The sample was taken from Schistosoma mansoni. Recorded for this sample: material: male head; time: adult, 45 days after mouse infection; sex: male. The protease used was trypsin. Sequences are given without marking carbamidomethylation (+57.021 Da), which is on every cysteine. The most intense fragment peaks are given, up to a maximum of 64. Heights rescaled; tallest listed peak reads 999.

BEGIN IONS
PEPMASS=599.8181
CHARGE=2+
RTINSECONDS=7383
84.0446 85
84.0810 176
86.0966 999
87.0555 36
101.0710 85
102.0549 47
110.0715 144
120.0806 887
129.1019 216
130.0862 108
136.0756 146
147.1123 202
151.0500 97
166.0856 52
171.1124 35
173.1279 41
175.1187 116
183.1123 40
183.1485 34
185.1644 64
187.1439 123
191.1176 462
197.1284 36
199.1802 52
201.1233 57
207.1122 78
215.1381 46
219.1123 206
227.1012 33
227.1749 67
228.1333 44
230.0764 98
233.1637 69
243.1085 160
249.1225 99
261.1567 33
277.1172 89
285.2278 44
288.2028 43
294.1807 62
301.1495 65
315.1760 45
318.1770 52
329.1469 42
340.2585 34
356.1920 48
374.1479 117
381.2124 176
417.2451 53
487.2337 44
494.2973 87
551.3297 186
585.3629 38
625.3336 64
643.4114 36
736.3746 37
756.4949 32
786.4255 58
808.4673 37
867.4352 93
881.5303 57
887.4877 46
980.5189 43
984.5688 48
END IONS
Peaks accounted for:
m/z 84.0446: imm(Q-NH3)
m/z 84.0810: imm(K-NH3)
m/z 86.0966: imm(L/I)
m/z 87.0555: imm(N)
m/z 101.0710: imm(Q)
m/z 120.0806: imm(F)
m/z 129.1019: y1-H2O
m/z 130.0862: y1-NH3
m/z 147.1123: y1
m/z 173.1279: int IS-CO
m/z 183.1123: int IS-H2O
m/z 191.1176: a2
m/z 201.1233: int IS
m/z 219.1123: b2
m/z 228.1333: int IN
m/z 233.1637: int FI-CO
m/z 243.1085: int NQ
m/z 261.1567: int FI
m/z 294.1807: y2
m/z 356.1920: int INQ
m/z 374.1479: int NQM
m/z 381.2124: y3
m/z 487.2337: int INQM
m/z 494.2973: y4
m/z 625.3336: y5
m/z 736.3746: y6-NH3
m/z 867.4352: y7
m/z 980.5189: y8
Proposed sequence: AFINQMISFK
Estimated probability: 99%
Molecular formula: C56H87N13O14S; Calculated mass: 1197.6216 Da; Mass error: +0.0 ppm; Share of listed intensity explained: 66%; Cleavages seen: 7 of 9; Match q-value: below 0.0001; Residues the ladder does not order: A1-F2, N4-Q5